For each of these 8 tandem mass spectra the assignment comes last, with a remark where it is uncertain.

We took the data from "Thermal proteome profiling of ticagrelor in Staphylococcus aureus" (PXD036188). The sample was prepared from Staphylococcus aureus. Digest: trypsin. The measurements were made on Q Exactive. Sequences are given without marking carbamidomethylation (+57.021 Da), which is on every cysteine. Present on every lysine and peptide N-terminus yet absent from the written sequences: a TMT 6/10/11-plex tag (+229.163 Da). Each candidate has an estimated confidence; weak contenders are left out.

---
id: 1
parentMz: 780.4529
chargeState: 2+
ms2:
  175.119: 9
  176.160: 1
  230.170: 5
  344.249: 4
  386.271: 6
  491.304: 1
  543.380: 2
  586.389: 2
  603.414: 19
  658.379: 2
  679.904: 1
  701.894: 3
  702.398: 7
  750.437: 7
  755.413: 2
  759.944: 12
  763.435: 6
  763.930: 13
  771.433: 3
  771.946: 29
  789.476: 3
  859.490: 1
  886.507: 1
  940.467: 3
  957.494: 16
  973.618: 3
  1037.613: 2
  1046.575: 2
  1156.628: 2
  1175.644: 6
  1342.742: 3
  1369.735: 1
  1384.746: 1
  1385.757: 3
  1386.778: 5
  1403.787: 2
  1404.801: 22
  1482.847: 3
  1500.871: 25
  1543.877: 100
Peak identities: 771.946 (prec-17^2+), 603.414 (y3), 957.494 (b6), 175.119 (y1), 386.271 (b1), 230.170 (intact tag), 789.476 (y5), 771.433 (b4), 940.467 (b6-17), 586.389 (y3-17), 1156.628 (y8-18), 1046.575 (y7)
Best match: RQQEADKAR, medium
Precursor neutral mass: 1558.891 Da

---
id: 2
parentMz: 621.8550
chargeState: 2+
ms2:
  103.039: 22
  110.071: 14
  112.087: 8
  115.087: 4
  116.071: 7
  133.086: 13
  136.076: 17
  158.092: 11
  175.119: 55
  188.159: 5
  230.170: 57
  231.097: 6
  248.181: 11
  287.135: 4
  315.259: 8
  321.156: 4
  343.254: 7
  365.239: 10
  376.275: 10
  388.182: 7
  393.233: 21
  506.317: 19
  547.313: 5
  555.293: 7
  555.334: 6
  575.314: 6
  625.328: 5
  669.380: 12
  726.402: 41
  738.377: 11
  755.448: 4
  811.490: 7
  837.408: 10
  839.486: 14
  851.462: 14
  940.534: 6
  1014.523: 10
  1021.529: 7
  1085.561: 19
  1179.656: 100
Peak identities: no assignments
Best match: not identified
Precursor neutral mass: 1241.695 Da

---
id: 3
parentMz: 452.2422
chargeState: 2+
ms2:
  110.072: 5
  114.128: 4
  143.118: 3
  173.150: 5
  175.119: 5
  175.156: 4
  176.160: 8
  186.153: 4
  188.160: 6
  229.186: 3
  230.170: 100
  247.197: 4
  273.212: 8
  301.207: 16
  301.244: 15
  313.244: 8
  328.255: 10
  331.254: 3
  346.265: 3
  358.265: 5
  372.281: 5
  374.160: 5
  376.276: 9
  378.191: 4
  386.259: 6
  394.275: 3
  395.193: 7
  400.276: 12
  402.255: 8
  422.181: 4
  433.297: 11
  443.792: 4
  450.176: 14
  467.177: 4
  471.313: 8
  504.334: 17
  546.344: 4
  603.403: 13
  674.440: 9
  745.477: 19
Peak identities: no assignments
Best match: not identified
Precursor neutral mass: 902.470 Da

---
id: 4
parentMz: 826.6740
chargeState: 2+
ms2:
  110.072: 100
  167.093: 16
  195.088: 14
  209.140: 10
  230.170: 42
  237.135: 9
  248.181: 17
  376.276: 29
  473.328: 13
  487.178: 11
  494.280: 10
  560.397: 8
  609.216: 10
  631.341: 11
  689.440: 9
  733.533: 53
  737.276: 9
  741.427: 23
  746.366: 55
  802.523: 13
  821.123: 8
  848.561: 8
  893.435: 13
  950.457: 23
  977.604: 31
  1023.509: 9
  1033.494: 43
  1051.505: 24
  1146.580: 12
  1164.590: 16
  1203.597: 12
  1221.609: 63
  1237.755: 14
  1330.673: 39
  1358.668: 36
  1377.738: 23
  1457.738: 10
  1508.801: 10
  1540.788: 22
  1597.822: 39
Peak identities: no assignments
Best match: no reliable match
Precursor neutral mass: 1651.333 Da

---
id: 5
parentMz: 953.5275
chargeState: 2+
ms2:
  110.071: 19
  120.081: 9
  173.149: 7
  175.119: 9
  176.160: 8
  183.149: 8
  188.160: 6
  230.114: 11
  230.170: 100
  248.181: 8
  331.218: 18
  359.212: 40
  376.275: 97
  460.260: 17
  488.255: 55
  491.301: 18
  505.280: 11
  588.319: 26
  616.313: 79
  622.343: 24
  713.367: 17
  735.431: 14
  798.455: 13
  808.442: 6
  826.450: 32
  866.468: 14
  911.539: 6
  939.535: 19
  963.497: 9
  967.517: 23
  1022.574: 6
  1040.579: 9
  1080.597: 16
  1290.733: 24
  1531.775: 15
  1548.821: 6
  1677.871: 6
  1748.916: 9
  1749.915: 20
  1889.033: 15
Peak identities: no assignments
Best match: unassigned
Precursor neutral mass: 1905.040 Da

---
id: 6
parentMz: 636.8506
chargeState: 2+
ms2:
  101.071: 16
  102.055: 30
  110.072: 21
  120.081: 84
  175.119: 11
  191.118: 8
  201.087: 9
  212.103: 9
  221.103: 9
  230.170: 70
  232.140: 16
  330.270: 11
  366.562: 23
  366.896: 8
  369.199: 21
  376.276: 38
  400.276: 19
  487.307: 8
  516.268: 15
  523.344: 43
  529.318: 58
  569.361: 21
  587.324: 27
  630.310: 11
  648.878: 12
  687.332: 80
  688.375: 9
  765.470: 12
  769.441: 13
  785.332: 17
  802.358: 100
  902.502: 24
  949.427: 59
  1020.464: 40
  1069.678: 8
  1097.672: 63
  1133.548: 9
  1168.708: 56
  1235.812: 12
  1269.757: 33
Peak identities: no assignments
Best match: no peptide assigned
Precursor neutral mass: 1271.687 Da

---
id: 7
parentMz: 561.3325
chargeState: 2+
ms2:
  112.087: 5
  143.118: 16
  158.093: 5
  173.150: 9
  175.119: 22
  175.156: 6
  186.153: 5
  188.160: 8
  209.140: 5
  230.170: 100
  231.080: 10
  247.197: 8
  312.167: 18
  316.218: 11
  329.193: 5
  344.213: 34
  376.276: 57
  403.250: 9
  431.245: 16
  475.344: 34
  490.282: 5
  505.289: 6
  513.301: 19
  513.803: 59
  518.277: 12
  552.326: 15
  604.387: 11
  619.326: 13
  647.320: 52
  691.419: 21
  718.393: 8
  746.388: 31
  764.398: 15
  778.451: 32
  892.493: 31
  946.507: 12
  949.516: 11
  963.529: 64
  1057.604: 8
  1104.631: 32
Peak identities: no assignments
Best match: not identified
Precursor neutral mass: 1120.650 Da

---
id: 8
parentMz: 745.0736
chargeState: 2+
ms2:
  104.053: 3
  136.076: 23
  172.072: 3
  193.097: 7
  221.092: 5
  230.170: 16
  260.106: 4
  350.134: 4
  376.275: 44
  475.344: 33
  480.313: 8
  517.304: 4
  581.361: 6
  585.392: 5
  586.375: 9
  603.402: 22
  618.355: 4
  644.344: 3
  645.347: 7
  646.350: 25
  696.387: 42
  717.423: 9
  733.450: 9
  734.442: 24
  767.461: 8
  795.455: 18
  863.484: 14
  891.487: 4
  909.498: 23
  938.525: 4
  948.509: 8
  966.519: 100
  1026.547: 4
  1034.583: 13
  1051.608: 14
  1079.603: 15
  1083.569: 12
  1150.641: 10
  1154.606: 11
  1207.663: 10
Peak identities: no assignments
Best match: no reliable match
Precursor neutral mass: 1488.133 Da